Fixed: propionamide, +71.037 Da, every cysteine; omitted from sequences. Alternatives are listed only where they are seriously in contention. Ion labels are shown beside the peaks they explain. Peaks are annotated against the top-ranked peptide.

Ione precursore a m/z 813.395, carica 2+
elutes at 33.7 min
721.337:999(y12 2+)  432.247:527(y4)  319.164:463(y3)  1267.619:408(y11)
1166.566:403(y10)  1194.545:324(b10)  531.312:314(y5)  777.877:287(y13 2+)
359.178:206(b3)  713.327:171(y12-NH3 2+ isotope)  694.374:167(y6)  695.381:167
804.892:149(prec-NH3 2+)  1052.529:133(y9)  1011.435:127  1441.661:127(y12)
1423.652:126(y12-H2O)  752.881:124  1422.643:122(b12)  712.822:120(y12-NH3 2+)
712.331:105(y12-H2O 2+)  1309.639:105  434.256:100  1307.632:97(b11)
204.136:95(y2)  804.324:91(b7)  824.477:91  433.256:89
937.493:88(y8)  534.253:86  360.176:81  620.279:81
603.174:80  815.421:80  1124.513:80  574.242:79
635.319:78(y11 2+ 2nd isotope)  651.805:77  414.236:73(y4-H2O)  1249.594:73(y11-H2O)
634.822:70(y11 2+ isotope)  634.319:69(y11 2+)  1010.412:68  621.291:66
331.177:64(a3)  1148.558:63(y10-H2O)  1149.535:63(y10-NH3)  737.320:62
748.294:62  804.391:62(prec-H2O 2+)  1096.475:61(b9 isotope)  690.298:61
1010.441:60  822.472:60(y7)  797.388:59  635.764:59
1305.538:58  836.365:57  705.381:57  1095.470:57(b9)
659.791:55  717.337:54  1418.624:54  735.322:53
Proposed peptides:
1. ALCTNDDKYVIDGK (99%)
Mods: only the fixed ones
Elemental formula: C69H112N18O25S
Calculated monoisotopic mass: 1624.7767 Da
Matched intensity: 73%
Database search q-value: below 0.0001
Protein match: Rho GTPase-activating protein 35 (ARHGAP35, Q9NRY4)
Measured neutral mass: 1624.775 Da

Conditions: Sample source (organism): Homo sapiens. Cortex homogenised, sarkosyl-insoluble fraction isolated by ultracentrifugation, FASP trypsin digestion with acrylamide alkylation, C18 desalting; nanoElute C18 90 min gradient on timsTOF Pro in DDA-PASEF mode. Conditions of this sample: material: cerebral cortex; clinical group: chronic traumatic encephalopathy; extract: sarkosyl-insoluble fraction. Enzyme: trypsin. The experiment used timsTOF Pro as its mass spectrometer.